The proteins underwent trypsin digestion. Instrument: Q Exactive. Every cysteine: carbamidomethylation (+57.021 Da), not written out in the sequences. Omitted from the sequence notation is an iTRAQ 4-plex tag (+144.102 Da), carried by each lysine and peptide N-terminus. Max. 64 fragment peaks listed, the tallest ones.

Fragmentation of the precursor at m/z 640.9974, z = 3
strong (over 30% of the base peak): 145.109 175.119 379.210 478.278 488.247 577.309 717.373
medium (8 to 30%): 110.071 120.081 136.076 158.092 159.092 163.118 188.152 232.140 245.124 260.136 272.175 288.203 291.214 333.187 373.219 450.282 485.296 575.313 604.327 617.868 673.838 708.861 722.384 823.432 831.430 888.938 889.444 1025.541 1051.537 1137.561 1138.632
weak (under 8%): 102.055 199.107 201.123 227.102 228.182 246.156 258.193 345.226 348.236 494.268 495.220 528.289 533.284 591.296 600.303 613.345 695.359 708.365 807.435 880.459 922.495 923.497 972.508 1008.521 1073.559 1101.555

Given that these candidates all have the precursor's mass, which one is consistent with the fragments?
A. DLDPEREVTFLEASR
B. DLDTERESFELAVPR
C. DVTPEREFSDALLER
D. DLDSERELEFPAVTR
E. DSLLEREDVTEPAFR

Option A.

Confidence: 99%
What each peak is: 175.119 -> y1, 333.187 -> y3, 575.313 -> y5, 722.384 -> y6, 823.432 -> y7, 922.495 -> y8, 1051.537 -> y9, 604.327 -> y10^2+, 717.373 -> y12^2+, 831.430 -> y14^2+, 260.136 -> b1, 373.219 -> b2, 488.247 -> b3, 600.303 -> b9^2+, 673.838 -> b10^2+, 158.092 -> y1-NH3, 245.124 -> y2-NH3, 708.365 -> y12-H2O^2+, 708.861 -> y12-NH3^2+, 591.296 -> b9-H2O^2+, 232.140 -> a1, 345.226 -> a2, 199.107 -> int PE-CO, 201.123 -> int VT, 227.102 -> int PE, 102.055 -> imm. E, 120.081 -> imm. F, 145.109 -> whole tag, 923.497 -> y8 iso1